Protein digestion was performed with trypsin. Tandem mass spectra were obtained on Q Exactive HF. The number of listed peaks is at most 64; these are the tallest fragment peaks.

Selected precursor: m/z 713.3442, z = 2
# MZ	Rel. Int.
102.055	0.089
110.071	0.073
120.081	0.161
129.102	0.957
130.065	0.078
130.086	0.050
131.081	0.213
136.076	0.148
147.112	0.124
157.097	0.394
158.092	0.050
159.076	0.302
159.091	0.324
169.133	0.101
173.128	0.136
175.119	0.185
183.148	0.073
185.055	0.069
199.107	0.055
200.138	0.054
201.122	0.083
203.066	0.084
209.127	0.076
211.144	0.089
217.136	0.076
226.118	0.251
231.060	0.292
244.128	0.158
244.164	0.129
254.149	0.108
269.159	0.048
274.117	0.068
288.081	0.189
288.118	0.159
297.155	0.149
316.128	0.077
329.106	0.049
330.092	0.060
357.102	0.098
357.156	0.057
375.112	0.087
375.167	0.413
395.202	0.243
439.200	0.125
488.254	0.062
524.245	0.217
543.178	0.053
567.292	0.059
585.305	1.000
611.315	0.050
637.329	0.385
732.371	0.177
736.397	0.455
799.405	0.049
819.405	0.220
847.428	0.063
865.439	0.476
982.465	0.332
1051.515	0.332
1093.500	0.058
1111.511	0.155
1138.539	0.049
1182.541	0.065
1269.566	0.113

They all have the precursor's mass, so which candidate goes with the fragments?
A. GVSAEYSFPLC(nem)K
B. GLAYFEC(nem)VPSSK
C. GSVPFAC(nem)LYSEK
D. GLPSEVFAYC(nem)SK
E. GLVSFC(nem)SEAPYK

GVSAEYSFPLC(nem)K, choice A.

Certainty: good, 90%
Assigned peaks:
y1 147.11
y2 375.17
y3 488.25
y4 585.31
y5 732.37
y6 819.41
y7 982.47
y8 1111.51
y9 1182.54
y10 1269.57
b2 157.10
b3 244.13
b10 1051.52
y1-NH3 130.09
y2-H2O 357.16
y4-H2O 567.29
y8-H2O 1093.50
b3-H2O 226.12
b4-H2O 297.16
a2 129.10
internal SA-CO 131.08
internal SA 159.08
internal PL-CO 183.15
internal PL 211.14
internal SAE 288.12
internal PLC(nem) 439.20
imm. E 102.06
imm. F 120.08
imm. Y 136.08